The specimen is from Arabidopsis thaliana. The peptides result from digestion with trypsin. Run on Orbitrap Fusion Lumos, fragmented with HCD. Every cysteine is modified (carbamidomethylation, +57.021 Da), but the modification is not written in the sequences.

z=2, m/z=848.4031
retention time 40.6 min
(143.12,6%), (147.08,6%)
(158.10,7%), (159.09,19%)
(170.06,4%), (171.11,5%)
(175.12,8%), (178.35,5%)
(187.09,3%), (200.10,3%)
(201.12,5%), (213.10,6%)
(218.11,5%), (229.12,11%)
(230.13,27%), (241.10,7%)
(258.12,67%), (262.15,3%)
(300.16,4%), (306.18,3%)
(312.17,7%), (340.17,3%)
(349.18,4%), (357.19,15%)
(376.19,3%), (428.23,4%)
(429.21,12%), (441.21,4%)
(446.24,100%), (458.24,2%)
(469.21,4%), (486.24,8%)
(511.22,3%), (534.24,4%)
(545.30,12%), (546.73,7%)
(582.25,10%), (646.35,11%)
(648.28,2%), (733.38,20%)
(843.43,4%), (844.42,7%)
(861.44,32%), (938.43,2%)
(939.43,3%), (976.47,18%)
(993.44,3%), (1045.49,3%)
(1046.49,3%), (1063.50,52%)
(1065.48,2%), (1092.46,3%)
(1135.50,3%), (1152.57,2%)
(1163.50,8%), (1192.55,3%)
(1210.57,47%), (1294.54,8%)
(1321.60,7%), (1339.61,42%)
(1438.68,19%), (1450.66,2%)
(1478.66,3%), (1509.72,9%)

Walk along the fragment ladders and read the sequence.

Charge 2+ and m/z 848.4031 put the neutral mass of the precursor at 1694.792 Da.

y ladder, read from the C-terminal end, beginning with water plus a proton (19.018):
y1 175.12: +156.10 = R
y2 262.15: +87.03 = S
y3 349.18: +87.03 = S
y4 446.24: +97.06 = P
y5 545.30: +99.06 = V
y6 646.35: +101.05 = T
y7 733.38: +87.03 = S
y8 861.44: +128.06 = Q
y9 976.47: +115.03 = D
y10 1063.50: +87.03 = S
y11 1210.57: +147.07 = F
y12 1339.61: +129.04 = E
y13 1438.68: +99.07 = V
y14 1509.72: +71.04 = A
End of the y ladder to MH+: 186.08 = W

Take a proton (1.007) as the start and read the b series from the N-terminus:
b2 258.12: +257.11 = a gap (could be A + W, or E + Q, in either order)
b3 357.19: +99.07 = V
b4 486.24: +129.05 = E

With a calculated mass of 1694.790 Da, WAVEFSDQSTVPSSR is the matched peptide.

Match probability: 0.99
Fragment ions:
143.12 → AV-CO internal
159.09 → immonium W
171.11 → AV internal
175.12 → y(1)
201.12 → TV internal
229.12 → VE internal
230.13 → a(2)
258.12 → b(2)
262.15 → y(2)
300.16 → AVE internal
349.18 → y(3)
357.19 → b(3)
376.19 → VEF internal
428.23 → y(4)-H2O
429.21 → y(4)-NH3
446.24 → y(4)
458.24 → a(4)
486.24 → b(4)
545.30 → y(5)
646.35 → y(6)
733.38 → y(7)
843.43 → y(8)-H2O
844.42 → y(8)-NH3
861.44 → y(8)
976.47 → y(9)
1045.49 → y(10)-H2O
1046.49 → y(10)-NH3
1063.50 → y(10)
1192.55 → y(11)-H2O
1210.57 → y(11)
1321.60 → y(12)-H2O
1339.61 → y(12)
1438.68 → y(13)
1509.72 → y(14)